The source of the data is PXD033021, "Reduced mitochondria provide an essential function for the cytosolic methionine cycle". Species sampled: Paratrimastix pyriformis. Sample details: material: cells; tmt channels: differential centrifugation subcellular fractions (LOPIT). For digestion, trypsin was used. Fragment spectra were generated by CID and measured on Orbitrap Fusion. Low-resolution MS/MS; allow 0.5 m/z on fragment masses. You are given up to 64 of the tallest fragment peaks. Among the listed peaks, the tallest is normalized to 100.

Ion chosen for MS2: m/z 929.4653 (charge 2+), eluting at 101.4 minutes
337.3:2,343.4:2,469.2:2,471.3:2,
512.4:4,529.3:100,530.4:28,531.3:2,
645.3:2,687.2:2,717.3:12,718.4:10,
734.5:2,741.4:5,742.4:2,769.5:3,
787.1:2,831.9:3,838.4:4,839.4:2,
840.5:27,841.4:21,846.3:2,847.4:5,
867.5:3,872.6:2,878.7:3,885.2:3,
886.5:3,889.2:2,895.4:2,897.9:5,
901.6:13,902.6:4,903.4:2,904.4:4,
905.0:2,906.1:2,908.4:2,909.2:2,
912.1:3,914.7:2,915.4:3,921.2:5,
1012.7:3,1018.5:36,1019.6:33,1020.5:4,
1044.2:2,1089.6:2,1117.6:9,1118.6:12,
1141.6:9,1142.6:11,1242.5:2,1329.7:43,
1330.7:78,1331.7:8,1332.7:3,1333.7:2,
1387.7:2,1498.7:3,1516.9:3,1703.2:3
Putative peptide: (tmt)-LQMDEGDVPDPASVR (0.99)
PTMs: a TMT 6/10/11-plex tag on the N-terminus; Calculated mass: 1856.9141 Da; Precursor error: +1.0 ppm; Explained intensity: 50%; Bonds covered: 7 of 14; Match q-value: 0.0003; Protein: Cell surface protein (PAPYR_6974, A0ABQ8UHX6); Protein positions: 49-63; Protein's organism: Paratrimastix pyriformis; Order taken from the database: M3-D4, G6-D7, P9-D10, P11-R15
Interpreted peaks:
  529.3 y5
  1329.7 b10
  1018.5 b7
  530.4 y5 iso1
  840.5 y8
  717.3 b4
  1141.6 y11
  1117.6 b8
  741.4 y7
  512.4 y5-NH3
  1498.7 y14-NH3
  886.5 b6-NH3
  1012.7 y10
  742.4 y7 iso1
  1387.7 y13
  343.4 b1
  471.3 b2